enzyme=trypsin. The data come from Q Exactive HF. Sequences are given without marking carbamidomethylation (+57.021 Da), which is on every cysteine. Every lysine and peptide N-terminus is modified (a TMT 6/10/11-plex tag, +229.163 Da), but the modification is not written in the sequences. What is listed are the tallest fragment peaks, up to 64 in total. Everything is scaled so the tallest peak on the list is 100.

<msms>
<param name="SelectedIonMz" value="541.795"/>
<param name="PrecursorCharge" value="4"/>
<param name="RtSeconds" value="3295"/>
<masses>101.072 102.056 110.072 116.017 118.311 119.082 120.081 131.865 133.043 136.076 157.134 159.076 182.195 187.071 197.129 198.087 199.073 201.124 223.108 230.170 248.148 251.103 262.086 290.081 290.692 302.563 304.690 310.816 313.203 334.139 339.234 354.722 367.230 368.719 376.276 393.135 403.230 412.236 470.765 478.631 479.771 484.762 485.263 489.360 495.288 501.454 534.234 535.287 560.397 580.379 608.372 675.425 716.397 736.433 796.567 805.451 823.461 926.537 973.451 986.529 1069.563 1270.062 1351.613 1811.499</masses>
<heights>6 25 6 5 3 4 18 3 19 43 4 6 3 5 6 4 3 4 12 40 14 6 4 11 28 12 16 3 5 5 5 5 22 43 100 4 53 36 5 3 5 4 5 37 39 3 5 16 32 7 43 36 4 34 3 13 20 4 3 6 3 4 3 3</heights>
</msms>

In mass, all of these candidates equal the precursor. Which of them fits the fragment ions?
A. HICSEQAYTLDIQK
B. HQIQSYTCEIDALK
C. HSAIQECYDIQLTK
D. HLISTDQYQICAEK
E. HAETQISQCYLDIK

Choice B (HQIQSYTCEIDALK). Ion types: b and y; matched: 2 for A, 14 for B, 2 for C, 2 for D and 3 for E.

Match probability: 99%
Peak identities: 101.07 imm Q, 102.06 imm E, 110.07 imm H, 133.04 imm C(cam), 136.08 imm Y, 159.08 internal-DA-CO, 187.07 internal-DA, 223.11 internal-SY-CO, 230.17 intact tag, 248.15 b2++, 251.10 internal-SY, 262.09 internal-TC, 290.08 internal-CE, 304.69 b3++, 339.23 a1, 367.23 b1, 368.72 b4++, 376.28 y1, 403.23 b5-H2O++, 412.24 b5++, 484.76 b6-H2O++, 489.36 y2, 495.29 b2, 535.29 b7-H2O++, 560.40 y3, 580.38 a3, 608.37 b3, 675.43 y4, 736.43 b4, 805.45 b5-H2O, 823.46 b5, 986.53 b6, 1069.56 b7-H2O